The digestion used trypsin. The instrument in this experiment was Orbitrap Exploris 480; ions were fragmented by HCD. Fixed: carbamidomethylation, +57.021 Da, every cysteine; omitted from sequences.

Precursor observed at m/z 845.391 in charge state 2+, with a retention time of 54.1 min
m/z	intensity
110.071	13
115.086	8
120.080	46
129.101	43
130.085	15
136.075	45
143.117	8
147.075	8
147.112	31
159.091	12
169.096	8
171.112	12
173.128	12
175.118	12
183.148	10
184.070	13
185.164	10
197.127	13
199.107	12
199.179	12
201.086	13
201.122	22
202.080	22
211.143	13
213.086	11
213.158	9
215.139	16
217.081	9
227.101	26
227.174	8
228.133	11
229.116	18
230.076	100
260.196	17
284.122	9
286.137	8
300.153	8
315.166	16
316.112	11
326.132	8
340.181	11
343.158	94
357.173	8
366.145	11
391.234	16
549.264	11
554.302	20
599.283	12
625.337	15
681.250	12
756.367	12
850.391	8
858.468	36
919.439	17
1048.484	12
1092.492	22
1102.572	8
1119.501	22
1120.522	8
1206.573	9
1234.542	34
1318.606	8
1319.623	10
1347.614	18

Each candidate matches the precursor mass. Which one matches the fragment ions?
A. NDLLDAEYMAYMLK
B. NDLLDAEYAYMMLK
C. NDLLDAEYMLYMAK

Choice A, NDLLDAEYMAYMLK. Counting the matched b and y ions gives 13 for A, 11 for B and 10 for C.

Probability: 0.99
Peak annotations:
mz,ion
129.101,y(1)-18
130.085,y(1)-17
136.075,immonium Y
147.112,y(1)
199.179,int(LL-28)
201.086,int(AE)
201.122,int(DL-28)
202.080,a(2)
227.174,int(LL)
229.116,int(DL)
230.076,b(2)
260.196,y(2)
300.153,int(LDA)
315.166,a(3)
316.112,int(DAE)
326.132,b(3)-17
343.158,b(3)
366.145,int(YMA)
391.234,y(3)
554.302,y(4)
625.337,y(5)
756.367,y(6)
919.439,y(7)
1048.484,y(8)
1119.501,y(9)
1234.542,y(10)
1347.614,y(11)